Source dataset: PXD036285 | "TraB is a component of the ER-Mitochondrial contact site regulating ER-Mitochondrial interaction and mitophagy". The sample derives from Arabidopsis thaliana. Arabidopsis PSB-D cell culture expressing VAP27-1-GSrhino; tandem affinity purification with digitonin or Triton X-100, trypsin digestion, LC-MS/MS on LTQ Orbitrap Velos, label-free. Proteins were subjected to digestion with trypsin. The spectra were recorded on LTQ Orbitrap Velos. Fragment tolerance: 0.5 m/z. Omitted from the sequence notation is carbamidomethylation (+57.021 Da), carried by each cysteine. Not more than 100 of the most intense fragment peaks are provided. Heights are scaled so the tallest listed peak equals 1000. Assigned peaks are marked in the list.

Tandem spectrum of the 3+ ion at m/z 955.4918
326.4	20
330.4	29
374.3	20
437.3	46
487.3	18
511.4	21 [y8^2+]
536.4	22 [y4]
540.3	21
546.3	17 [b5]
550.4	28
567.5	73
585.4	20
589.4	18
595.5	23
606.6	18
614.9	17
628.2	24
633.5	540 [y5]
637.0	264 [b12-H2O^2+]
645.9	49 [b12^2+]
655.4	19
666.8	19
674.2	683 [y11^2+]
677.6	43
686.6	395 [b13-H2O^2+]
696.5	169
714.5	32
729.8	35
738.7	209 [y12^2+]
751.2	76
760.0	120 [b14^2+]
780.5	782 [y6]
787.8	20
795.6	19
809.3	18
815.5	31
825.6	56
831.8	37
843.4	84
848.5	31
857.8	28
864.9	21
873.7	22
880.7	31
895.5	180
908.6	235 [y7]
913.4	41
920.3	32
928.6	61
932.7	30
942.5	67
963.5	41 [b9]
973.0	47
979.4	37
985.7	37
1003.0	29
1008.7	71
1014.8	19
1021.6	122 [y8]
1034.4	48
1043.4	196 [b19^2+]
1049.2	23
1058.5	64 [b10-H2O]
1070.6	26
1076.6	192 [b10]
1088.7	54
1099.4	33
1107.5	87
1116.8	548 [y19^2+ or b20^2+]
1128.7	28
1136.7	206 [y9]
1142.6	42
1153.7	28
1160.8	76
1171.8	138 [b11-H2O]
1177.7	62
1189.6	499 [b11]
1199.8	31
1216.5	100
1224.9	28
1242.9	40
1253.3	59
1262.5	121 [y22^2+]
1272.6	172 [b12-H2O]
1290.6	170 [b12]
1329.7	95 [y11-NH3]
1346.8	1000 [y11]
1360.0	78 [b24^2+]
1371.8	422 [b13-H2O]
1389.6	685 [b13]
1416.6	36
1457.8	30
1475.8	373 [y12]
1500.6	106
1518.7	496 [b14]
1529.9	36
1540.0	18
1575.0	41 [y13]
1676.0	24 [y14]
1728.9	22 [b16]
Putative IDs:
1. DLIGM[Oxidation]SNSELLTVEPLDLQFPFELK | tentative, 50%
2. DLIGM[Oxidation]SNSELITVEPLDLQFPFELK | tentative, 50%
Measured neutral mass: 2863.454 Da